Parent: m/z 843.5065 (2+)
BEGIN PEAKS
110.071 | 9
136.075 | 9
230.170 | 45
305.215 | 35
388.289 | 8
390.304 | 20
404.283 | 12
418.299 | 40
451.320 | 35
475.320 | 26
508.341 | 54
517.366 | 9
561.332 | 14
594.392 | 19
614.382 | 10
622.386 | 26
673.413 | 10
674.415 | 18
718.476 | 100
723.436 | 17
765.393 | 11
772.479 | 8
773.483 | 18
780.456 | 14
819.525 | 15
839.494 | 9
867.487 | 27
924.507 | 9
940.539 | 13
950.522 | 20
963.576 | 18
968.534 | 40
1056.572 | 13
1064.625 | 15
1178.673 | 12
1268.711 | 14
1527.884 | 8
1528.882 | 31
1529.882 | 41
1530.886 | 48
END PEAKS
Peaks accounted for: cleaved tag at 305.215 | a1 at 390.304 | b1 at 418.299 | y1 at 451.320 | b2 at 475.320 | y2 at 508.341 | a3 at 594.392 | b3 at 622.386 | y4 at 718.476 | b4 at 723.436 | b5 at 780.456 | y5 at 819.525 | a6 at 839.494 | b6 at 867.487 | a7 at 940.539 | b7-H2O at 950.522 | y7 at 963.576 | b7 at 968.534 | y8 at 1064.625 | b9 at 1178.673 | y10 at 1268.711
Peptide candidates:
#1 (tmtpro)-LGFTGSTPIGK(tmtpro): almost certain
Modified residues: a TMTpro tag on the N-terminus and a TMTpro tag on K11; Theoretical neutral mass: 1685.0009 Da; Explained intensity: 63%; Cleavages seen: 9 of 10; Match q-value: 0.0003; Stretches of unproven order: P8-I9

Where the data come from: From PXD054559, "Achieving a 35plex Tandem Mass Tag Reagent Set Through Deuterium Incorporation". In terms of species, the sample is from Homo sapiens. Sample details: material: cells. The protease used was trypsin. Fragmentation by HCD.